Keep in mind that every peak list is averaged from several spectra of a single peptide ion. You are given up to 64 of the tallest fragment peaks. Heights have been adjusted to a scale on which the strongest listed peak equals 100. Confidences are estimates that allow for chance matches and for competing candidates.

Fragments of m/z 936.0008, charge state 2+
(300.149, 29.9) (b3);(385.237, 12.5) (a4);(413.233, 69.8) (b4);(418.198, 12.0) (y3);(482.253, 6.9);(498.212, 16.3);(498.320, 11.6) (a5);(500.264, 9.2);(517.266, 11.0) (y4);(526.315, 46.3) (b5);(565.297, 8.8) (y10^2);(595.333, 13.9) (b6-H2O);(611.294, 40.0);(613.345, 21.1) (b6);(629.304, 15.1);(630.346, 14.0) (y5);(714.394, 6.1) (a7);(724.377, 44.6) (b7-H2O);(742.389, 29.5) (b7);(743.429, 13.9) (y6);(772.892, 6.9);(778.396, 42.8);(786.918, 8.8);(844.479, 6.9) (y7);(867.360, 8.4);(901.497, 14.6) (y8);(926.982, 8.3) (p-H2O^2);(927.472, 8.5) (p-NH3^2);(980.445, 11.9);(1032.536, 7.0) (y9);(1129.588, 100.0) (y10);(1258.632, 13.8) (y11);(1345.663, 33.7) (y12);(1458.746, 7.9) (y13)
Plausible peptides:
1. ADILISEPMGTLLVNER - 99%
Mods: none
Intensity explained: 77%
Residues whose order the peaks leave open: A1-I3, N15-R17

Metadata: The sample comes from Zea mays. Method used for fragmentation: CID.